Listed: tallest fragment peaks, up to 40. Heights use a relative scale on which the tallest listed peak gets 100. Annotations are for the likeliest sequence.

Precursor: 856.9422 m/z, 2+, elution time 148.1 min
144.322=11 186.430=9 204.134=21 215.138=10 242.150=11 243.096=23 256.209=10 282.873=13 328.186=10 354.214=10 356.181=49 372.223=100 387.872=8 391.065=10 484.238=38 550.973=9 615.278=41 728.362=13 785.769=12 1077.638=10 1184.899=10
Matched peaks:
ion	m/z
y2	204.13
y4	372.22
b2	243.10
b3	356.18
b4	484.24
b5	615.28
b6	728.36
y4-H2O	354.21
a3	328.19
internal-LQ	242.15
Leading candidate: (ac)-AELQMLLEEEIPAGK
Est. probability: 0.99
Modified residues: acetylation on the N-terminus | Formula: C75H125N17O26S | Calculated monoisotopic mass: 1711.8702 Da | Explained intensity: 74% | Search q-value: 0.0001 | Protein match: Abl-interactor 1a (ABI1, A0A671WN77) | Species: Sparus aurata

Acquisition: The origin of the sample is Sparus aurata. Sample details: material: skin mucus; treatment: hypoxia. enzyme=trypsin. Acquisition was done on Q Exactive.